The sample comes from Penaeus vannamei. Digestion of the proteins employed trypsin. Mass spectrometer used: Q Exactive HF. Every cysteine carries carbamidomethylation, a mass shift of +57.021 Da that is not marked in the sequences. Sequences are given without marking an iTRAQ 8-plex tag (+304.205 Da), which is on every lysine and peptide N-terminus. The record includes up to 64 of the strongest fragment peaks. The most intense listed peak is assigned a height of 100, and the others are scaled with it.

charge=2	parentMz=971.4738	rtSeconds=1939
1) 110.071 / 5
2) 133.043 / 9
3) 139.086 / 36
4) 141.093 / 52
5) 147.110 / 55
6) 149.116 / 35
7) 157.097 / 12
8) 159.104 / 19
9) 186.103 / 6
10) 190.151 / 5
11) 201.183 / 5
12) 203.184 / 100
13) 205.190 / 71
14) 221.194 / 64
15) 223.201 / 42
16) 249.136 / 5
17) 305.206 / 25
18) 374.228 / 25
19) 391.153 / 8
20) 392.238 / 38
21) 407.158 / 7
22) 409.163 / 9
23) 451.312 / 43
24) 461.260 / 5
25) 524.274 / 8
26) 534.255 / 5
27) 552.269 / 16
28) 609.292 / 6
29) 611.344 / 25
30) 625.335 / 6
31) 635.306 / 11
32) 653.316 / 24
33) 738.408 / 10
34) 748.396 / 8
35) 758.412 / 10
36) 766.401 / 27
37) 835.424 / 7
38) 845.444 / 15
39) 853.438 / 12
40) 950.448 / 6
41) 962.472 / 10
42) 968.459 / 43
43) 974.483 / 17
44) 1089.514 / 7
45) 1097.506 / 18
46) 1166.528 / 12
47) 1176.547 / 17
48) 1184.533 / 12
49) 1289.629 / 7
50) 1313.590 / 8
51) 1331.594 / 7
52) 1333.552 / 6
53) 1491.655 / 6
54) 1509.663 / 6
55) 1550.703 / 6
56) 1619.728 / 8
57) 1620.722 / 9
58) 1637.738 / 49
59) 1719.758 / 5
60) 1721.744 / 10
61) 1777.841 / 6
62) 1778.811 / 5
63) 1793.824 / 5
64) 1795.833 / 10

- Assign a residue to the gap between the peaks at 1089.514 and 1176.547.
  That is a gap of 87.033, so it matches serine (S) (residue mass 87.032).

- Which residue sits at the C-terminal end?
  Lysine (K).

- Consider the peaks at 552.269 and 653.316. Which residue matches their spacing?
  A residue mass of 101.048, that of threonine (T), matches the observed gap of 101.047.

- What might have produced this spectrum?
  SCTLSDESFCK
Assignment confidence: high

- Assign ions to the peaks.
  {"C(cam) immonium": 133.043, "b1+": 392.238, "y1+": 451.312, "a2+": 524.274, "b2-H2O+": 534.255, "b2+": 552.269, "y2+": 611.344, "b3-H2O+": 635.306, "b3+": 653.316, "a4+": 738.408, "b4-H2O+": 748.396, "y3+": 758.412, "b4+": 766.401, "b5-H2O+": 835.424, "y4+": 845.444, "b5+": 853.438, "b6-H2O+": 950.448, "p-H2O++": 962.472, "b6+": 968.459, "y5+": 974.483, "y6+": 1089.514, "b7+": 1097.506, "b8-H2O+": 1166.528, "y7+": 1176.547, "b8+": 1184.533, "y8+": 1289.629, "b9-H2O+": 1313.590, "b9+": 1331.594, "y10+": 1550.703}

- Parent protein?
  Uncharacterized protein (C7M84_008171, A0A3R7MZJ7), residues 286 to 296.